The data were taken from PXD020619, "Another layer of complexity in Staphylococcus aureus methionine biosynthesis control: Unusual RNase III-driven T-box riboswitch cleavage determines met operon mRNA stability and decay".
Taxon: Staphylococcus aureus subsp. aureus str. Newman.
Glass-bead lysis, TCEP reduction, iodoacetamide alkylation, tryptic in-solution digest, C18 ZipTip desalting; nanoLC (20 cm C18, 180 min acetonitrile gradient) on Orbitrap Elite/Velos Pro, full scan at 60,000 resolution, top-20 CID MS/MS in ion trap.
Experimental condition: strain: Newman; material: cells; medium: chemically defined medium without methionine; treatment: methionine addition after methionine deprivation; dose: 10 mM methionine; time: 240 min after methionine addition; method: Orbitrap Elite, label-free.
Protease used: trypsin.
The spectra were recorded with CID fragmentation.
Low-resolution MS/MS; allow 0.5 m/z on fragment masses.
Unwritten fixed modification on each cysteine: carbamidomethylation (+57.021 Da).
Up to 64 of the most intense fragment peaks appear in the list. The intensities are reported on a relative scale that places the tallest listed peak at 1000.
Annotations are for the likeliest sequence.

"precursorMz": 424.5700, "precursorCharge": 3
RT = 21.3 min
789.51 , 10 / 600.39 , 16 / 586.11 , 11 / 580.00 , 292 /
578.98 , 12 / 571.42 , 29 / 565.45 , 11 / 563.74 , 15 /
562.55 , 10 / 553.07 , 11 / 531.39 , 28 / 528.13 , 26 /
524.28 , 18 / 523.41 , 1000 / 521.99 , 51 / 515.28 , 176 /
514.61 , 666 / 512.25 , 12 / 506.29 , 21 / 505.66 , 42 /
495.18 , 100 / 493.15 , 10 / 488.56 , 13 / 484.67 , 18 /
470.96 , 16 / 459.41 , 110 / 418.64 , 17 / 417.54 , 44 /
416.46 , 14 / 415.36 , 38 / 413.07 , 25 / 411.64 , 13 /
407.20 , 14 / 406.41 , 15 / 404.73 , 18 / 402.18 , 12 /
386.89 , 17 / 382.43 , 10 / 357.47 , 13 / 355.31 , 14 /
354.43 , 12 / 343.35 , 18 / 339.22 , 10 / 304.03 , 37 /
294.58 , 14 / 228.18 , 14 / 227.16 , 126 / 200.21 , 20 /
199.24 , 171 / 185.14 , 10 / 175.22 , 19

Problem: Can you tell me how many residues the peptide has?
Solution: Peptide length = 10 residues.

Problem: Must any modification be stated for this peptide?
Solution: Negative.

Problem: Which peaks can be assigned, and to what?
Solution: y2 +ER at 304.03; y3 +L at 417.54; y4 +N at 531.39; y7^2 +KEE at 459.41; y8^2 +Q at 523.41; y9^2 +L at 580.00; b2 +LL at 227.16; y8-18^2 at 514.61; a2 at 199.24; y3+i at 418.64

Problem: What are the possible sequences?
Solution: LLQKEENLER
Estimated confidence: 0.99

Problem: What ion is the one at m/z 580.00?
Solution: m/z 580.00 represents y9^2, namely the last 9 residues (LQKEENLER), charge 2+.

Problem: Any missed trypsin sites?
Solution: It contains 1, located after K4.

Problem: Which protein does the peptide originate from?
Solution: Ribonuclease Y (rny, A6QGI5), residues 90 to 99.